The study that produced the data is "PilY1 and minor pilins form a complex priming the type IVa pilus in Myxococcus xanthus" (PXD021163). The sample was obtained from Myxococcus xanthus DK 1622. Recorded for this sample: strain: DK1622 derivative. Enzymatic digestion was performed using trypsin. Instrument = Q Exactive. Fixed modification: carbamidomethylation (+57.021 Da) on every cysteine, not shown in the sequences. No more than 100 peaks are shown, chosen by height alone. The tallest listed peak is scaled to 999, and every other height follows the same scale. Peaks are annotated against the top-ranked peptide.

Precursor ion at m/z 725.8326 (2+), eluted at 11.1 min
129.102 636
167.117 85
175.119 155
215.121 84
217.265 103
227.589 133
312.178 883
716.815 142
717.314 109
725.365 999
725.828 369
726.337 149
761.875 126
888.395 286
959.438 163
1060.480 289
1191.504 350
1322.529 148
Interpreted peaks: [(312.178, "y2"), (725.828, "p 2+"), (1191.504, "y10"), (1060.480, "y9"), (888.395, "y7"), (959.438, "y8"), (175.119, "y1"), (726.337, "p 2+ M+1")]
First choice: KMMTATLSCDHR
Assignment confidence: 99%
PTMs: only the fixed ones
Formula: C57H99N19O19S3
Mass error: -1.4 ppm
Backbone bonds with an ion: 6 of 11
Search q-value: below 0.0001
Species: Myxococcus xanthus
Neutral mass: 1449.651 Da